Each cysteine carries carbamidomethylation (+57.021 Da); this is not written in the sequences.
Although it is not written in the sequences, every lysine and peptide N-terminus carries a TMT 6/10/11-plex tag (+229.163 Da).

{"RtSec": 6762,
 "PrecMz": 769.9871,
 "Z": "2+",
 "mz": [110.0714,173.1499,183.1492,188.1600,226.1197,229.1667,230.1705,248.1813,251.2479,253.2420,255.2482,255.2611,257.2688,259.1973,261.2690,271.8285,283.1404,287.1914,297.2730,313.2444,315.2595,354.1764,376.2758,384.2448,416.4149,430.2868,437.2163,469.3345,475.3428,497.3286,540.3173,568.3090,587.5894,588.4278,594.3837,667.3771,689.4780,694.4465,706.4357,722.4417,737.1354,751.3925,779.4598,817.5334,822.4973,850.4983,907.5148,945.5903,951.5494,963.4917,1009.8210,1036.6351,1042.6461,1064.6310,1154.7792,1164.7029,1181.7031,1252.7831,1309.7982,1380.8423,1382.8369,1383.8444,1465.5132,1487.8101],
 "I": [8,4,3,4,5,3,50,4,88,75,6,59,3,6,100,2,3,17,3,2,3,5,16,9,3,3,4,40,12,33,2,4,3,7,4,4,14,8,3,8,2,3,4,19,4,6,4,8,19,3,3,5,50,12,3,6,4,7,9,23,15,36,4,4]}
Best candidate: GPLPQGATIVK - 99%
Modified residues: only the fixed ones
Chemical formula: C65[13C]8H125N15[15N]2O18
Calculated monoisotopic mass: 1537.9598 Da
Error: -0.1 ppm
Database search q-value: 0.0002
Organism: Mytilus galloprovincialis
Stretches of unproven order: none
Peak assignments:
y1 376.2758
y2 475.3428
y3 588.4278
y4 689.4780
y6 817.5334
y7 945.5903
y8 1042.6461
y10 1252.7831
b1 287.1914
b2 384.2448
b3 497.3286
b4 594.3837
b5 722.4417
b6 779.4598
b7 850.4983
b8 951.5494
b9 1064.6310
a1 259.1973
a3 469.3345
a5 694.4465
a9 1036.6351
int(PQG) 283.1404
int(PQGA) 354.1764
int(PQGATI) 568.3090
tag ion 230.1705

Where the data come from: Species of origin: Mytilus galloprovincialis. The sample: run type: fraction series; material: gills; mixed conditions: control, solvent control (acetone) and TDCPP 10 µg/L at 7 and 28 days; extract: high pH reversed-phase peptide fraction; fraction: fraction 7. For digestion, trypsin was used. MS used: LTQ Orbitrap Elite.